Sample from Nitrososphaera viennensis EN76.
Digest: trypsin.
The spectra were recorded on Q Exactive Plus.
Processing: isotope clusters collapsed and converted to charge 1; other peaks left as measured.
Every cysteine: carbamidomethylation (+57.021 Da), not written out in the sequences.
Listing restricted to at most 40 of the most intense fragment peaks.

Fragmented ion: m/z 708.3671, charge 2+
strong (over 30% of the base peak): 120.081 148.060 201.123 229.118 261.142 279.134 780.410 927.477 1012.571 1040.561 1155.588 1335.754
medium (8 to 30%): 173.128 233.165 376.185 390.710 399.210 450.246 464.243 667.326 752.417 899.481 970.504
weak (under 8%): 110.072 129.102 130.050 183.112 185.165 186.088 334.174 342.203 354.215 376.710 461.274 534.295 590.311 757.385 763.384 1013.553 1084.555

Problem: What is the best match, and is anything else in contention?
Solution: ANGRPGNIFIDLE
Match confidence: high
Alternative assignments: nothing close

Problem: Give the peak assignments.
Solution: F immonium (120.081); y_1-H2O+ (130.050); y_1+ (148.060); b_2+ (186.088); internal-ID-CO (201.123); internal-ID (229.118); y_2+ (261.142); internal-IDL (342.203); internal-FID (376.185); b_8++ (390.710); b_4+ (399.210); b_9++ (464.243); b_7+ (667.326); a_8+ (752.417); b_8-NH3+ (763.384); b_8+ (780.410); a_9+ (899.481); b_9+ (927.477); a_10+ (1012.571); b_10+ (1040.561); b_11+ (1155.588)

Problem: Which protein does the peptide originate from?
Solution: Uncharacterized protein (NVIE_017770, A0A060HR98), residues 79 to 91.

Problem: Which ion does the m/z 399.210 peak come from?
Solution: The ion b_4+ gives the peak at m/z 399.210; it corresponds to the first 4 residues (ANGR), charge 1+.

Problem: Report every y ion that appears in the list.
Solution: y1 and y2.